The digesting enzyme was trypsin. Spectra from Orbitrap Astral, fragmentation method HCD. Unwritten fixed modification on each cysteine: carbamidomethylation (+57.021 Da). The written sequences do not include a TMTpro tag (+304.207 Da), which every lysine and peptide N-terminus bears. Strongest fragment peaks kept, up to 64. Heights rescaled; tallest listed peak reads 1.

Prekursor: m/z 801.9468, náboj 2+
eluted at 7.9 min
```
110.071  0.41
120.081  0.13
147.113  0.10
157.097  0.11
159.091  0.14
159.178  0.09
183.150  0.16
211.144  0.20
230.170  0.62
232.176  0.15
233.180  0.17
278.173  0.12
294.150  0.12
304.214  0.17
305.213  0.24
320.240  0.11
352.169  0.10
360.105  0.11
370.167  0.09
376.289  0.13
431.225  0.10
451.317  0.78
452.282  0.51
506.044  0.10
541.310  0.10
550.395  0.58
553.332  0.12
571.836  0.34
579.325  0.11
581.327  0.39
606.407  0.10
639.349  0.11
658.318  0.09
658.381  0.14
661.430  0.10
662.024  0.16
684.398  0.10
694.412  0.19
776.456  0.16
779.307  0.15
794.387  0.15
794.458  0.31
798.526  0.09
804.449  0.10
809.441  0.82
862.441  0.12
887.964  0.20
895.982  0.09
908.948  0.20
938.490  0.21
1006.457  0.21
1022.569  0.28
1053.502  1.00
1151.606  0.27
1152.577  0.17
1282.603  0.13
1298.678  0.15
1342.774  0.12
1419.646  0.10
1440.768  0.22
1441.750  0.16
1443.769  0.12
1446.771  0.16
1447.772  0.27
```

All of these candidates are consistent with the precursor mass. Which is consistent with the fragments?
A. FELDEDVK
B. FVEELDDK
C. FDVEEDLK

The peptide is FELDEDVK (A). Count the b and y ions that match: 12 for A, 6 for B and 4 for C.

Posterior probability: 99%
Peak labels: y1 +K = 451.317, y2 +V = 550.395, y4 +ED = 794.458, y6 +LD = 1022.569, y7 +E = 1151.606, b1 +F = 452.282, b2 +E = 581.327, b3 +L = 694.412, b4 +D = 809.441, b5 +E = 938.490, b6 +D = 1053.502, b7 +V = 1152.577, y4-H2O = 776.456, a2 = 553.332, int(DED) = 360.105, F immonium = 120.081, intact tag = 305.213